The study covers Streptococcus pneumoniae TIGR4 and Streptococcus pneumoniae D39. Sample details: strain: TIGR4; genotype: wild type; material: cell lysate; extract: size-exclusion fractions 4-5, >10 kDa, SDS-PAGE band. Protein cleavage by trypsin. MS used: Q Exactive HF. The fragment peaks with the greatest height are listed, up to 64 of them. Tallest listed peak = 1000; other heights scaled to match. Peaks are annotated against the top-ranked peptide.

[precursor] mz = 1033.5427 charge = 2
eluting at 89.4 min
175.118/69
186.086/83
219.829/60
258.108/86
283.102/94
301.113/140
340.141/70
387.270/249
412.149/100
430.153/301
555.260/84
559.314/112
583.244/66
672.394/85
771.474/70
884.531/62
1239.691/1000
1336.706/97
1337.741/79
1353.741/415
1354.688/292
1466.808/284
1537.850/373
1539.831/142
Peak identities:
- y1+ +R, 175.118
- y3+ +VI, 387.270
- y5+ +GD, 559.314
- y6+ +L, 672.394
- y7+ +V, 771.474
- y11+, 1239.691
- y12+ +N, 1353.741
- y13+ +L, 1466.808
- y14+ +A, 1537.850
- b3+ +DGQ, 301.113
- b4+ +E, 430.153
- y12-NH3+, 1336.706
- b3-H2O+, 283.102
- b4-H2O+, 412.149
- b6-NH3+, 583.244
- int GQ, 186.086
- int QE, 258.108
Candidate sequences:
- DGQEVALNPEELVLGDVIR: 50%
- DGQEVALNPEELVIGDVIR: 50%
Measured neutral mass: 2065.071 Da